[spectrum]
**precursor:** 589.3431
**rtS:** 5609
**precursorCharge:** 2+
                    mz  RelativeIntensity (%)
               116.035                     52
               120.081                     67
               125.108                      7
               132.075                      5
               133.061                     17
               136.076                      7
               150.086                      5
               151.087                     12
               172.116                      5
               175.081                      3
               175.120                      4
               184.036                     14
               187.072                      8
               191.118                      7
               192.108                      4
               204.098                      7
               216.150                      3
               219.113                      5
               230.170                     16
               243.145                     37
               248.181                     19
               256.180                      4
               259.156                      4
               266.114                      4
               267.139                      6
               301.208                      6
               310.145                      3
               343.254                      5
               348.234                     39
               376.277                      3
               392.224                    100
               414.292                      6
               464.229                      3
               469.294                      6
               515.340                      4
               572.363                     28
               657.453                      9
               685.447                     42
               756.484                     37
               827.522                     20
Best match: [+229.1629]-AITGLAAFAN - 0.99
PTMs: a TMT 6/10/11-plex tag on the N-terminus; Molecular formula: C51[13C]4H89N12[15N]O15; Error: +0.9 ppm; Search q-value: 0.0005; Source protein: glutaryl-CoA dehydrogenase (ETF) (152078_at, Q9VMC6); Protein's organism: Drosophila melanogaster; Neutral mass: 1176.672 Da
Assignments:
133.061	y1
204.098	y2
301.208	b1
414.292	b2
515.340	b3
572.363	b4
685.447	b5
756.484	b6
827.522	b7
116.035	y1-NH3
187.072	y2-NH3
657.453	a5
191.118	int(AF-CO)
219.113	int(AF)
120.081	F immonium
230.170	whole tag

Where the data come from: The sample was sourced from Drosophila melanogaster. Experimental condition: extract: iPOND streptavidin pull-down of EdU-labelled nascent chromatin; multiplexed conditions: EdU pulse and thymidine chase replicates. enzyme=trypsin. Ion dissociation was performed by HCD.